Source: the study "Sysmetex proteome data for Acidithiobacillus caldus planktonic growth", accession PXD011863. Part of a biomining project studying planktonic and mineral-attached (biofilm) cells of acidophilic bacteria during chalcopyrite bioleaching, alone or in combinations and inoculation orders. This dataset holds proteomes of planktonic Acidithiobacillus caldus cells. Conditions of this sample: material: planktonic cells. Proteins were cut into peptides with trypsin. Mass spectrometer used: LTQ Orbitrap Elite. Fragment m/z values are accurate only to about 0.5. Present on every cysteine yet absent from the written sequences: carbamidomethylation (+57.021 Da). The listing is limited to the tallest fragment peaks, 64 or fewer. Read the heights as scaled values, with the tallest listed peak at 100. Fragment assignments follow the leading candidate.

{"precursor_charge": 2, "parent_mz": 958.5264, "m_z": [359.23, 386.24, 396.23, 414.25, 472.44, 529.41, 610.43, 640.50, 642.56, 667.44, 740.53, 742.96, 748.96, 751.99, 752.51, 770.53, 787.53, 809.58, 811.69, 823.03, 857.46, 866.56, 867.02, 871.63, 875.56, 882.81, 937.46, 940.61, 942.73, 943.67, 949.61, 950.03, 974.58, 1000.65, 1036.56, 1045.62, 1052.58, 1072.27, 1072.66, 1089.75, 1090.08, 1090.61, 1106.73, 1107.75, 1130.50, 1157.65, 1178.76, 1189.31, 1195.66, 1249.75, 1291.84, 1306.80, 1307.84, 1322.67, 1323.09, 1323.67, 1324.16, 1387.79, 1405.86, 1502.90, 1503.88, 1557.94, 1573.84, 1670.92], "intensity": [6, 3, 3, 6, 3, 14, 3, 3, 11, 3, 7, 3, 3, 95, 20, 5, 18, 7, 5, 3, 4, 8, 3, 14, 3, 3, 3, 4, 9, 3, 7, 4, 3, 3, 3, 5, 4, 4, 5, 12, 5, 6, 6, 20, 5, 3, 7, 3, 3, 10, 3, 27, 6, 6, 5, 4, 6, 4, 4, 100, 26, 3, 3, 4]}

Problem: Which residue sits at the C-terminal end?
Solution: Arginine, symbol R.

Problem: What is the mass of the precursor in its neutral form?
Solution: 1915.038 Da, from (m/z − 1.00728) × 2.

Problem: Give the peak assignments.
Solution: y3 = 359.23, a5 = 386.24, b5-H2O = 396.23, b5 = 414.25, y4 = 472.44, y5 = 529.41, b7 = 610.43, y6 = 642.56, b8 = 667.44, y14++ = 751.99, y7-H2O = 752.51, y7 = 770.53, y15++ = 787.53, b9-H2O = 809.58, y16++ = 823.03, y17++ = 866.56, y8 = 871.63, y9 = 942.73, y9 iso1 = 943.67, precursor-H2O++ = 949.61, b10 = 974.58, b11 = 1045.62, y10-NH3 = 1072.66, y10 = 1089.75, y11 = 1249.75, y12 = 1306.80, y12 iso1 = 1307.84, y13 = 1405.86, y14 = 1502.90, y14 iso1 = 1503.88, b16 = 1557.94, y15 = 1573.84, b17 = 1670.92

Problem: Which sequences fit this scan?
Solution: IASAAPVGCFATQLGLLAR 0.99

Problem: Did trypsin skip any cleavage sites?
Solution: No missed sites.

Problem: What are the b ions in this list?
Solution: b5, b7, b8, b10, b11, b16 and b17.